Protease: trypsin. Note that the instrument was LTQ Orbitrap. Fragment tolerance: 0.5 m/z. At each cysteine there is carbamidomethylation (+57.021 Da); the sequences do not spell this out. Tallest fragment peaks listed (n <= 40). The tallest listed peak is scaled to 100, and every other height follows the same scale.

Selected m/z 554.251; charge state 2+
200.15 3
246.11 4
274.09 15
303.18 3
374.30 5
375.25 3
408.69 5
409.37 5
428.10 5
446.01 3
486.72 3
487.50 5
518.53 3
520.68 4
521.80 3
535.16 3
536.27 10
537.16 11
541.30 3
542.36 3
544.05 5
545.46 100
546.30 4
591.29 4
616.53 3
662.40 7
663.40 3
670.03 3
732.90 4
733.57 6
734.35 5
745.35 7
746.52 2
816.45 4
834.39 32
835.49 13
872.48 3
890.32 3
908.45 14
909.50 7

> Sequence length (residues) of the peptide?
Residue count: 10.

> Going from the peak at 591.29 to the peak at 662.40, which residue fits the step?
Delta = 71.11; match: alanine (A) (residue mass 71.04).

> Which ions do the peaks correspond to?
prec-H2O(2+) 545.46
y(8) 834.39
b(2) 274.09
y(8) iso1 835.49
y(6) 662.40
b(4)-H2O 428.10
y(8)-H2O 816.45
a(2) 246.11
y(5) 591.29
y(6) iso1 663.40
b(8) 890.32
y(2)-H2O 200.15
b(8)-H2O 872.48

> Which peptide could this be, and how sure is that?
1. SWTAAEEDAK (firm, 99%)

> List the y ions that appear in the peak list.
y5, y6 and y8.

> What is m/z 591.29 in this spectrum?
m/z 591.29 is assigned as y(5), that is, the last 5 residues (EEDAK), charge 1+.